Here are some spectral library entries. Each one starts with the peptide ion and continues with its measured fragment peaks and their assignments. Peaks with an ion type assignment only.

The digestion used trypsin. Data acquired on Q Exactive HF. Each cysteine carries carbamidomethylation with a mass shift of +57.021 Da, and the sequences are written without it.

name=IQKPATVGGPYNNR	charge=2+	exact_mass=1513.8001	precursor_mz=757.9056
|Peak m/z|abundance|annotation|
|:-:|:-:|:-:|
|175.118|4|y(1)|
|225.123|10|b(2)-NH3|
|242.149|27|b(2)|
|628.825|4|y(12)-NH3++|
|637.341|5|y(12)++|
|777.367|22|y(7)|
|876.430|5|y(8)|
|977.491|5|y(9)|
|1048.516|11|y(10)|
|1145.563|100|y(11)|
|1273.672|5|y(12)|
$$$$
Posterior probability: 99%

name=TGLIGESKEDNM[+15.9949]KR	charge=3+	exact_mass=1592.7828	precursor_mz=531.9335
|Peak m/z|abundance|annotation|
|:-:|:-:|:-:|
|159.076|43|b(2)|
|171.112|10|int(GL)|
|175.118|20|y(1)|
|187.071|6|int(GE)|
|198.123|3|int(SK-H2O)|
|199.180|19|int(LI-CO)|
|216.134|22|int(SK)|
|227.174|2|int(LI)|
|244.165|2|a(3)|
|254.148|5|b(3)-H2O|
|272.159|61|b(3)|
|303.212|3|y(2)|
|436.728|5|y(7)-CH4SO++|
|460.211|3|y(7)-NH3++|
|468.731|11|y(7)++|
|480.250|21|y(8)-CH4SO++|
|500.294|16|y(4)-CH4SO|
|512.247|39|y(8)++|
|564.288|23|y(4)|
|567.765|5|y(9)-H2O++|
|573.279|54|y(10)-CH4SO++|
|576.765|9|y(9)++|
|596.769|6|y(10)-NH3++|
|605.278|100|y(10)++|
|615.320|16|y(5)-CH4SO|
|629.817|27|y(11)-CH4SO++|
|652.814|4|y(11)-H2O++|
|661.820|70|y(11)++|
|679.318|17|y(5)|
|714.869|4|y(13)-CH4SO++|
|718.365|4|y(12)++|
|744.360|28|y(6)-CH4SO|
|746.872|13|y(13)++|
|808.360|31|y(6)|
|936.458|5|y(7)|
|959.491|14|y(8)-CH4SO|
|1023.477|10|y(8)|
|1209.546|4|y(10)|
$$$$
Posterior probability: 99%

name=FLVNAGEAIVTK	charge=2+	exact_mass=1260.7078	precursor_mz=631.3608
|Peak m/z|abundance|annotation|
|:-:|:-:|:-:|
|185.128|8|int(AI)|
|185.164|29|int(LV-CO)|
|186.086|8|int(NA)|
|213.159|7|int(LV)|
|233.164|100|a(2)|
|248.159|10|y(2)|
|261.159|60|b(2)|
|347.225|18|y(3)|
|460.311|9|y(4)|
|788.440|12|y(8)|
|902.491|17|y(9)|
|1001.564|16|y(10)|
$$$$
Posterior probability: 99%

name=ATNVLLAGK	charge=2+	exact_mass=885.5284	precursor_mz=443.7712
|Peak m/z|abundance|annotation|
|:-:|:-:|:-:|
|155.081|18|b(2)-H2O|
|173.092|36|b(2)|
|185.128|2|int(LA)|
|185.164|2|int(VL-CO)|
|186.123|55|y(2)-H2O|
|187.107|2|y(2)-NH3|
|198.087|7|int(TN-H2O)|
|199.179|8|int(LL-CO)|
|204.134|62|y(2)|
|213.159|10|int(VL)|
|214.118|43|int(NV)|
|216.097|20|int(TN)|
|227.175|10|int(LL)|
|257.160|4|y(3)-H2O|
|269.124|25|b(3)-H2O|
|275.171|100|y(3)|
|287.134|16|b(3)|
|297.156|3|int(TNV-H2O)|
|298.212|5|int(LLA)|
|315.166|8|int(TNV)|
|326.244|5|int(VLL)|
|327.202|47|int(NVL)|
|355.234|4|int(LLAG)|
|358.207|8|a(4)|
|370.244|2|y(4)-H2O|
|386.203|6|b(4)|
|388.254|83|y(4)|
|440.285|11|int(NVLL)|
|501.339|89|y(5)|
|600.407|41|y(6)|
|697.424|11|y(7)-NH3|
|714.448|57|y(7)|
|815.492|7|y(8)|
$$$$
Posterior probability: 99%

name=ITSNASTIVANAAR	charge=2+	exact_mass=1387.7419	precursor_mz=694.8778
|Peak m/z|abundance|annotation|
|:-:|:-:|:-:|
|158.092|6|y(1)-NH3|
|161.092|2|int(TS-CO)|
|171.076|5|int(TS-H2O)|
|175.119|15|y(1)|
|186.087|8|int(NA)|
|187.144|34|a(2)|
|189.087|2|int(TS)|
|197.128|20|b(2)-H2O|
|202.081|20|int(SN)|
|215.138|26|b(2)|
|246.155|6|y(2)|
|255.108|6|int(SNA-H2O)|
|257.123|2|int(ANA)|
|273.119|16|int(SNA)|
|284.159|15|b(3)-H2O|
|285.117|2|int(TSN-H2O)|
|303.128|9|int(TSN)|
|317.192|7|y(3)|
|374.165|19|int(TSNA)|
|399.187|3|b(4)-NH3|
|414.210|4|y(4)-NH3|
|431.234|18|y(4)|
|469.237|2|b(5)-H2O|
|470.224|7|b(5)-NH3|
|485.244|3|y(5)-NH3|
|487.249|14|b(5)|
|502.272|45|y(5)|
|584.314|5|y(6)-NH3|
|601.339|76|y(6)|
|714.423|47|y(7)|
|815.471|58|y(8)|
|884.500|3|y(9)-H2O|
|902.502|100|y(9)|
|973.538|39|y(10)|
|1070.558|2|y(11)-NH3|
|1087.582|21|y(11)|
|1157.594|11|y(12)-NH3|
|1174.615|48|y(12)|
|1258.634|5|y(13)-NH3|
|1275.664|12|y(13)|
$$$$
Posterior probability: 99%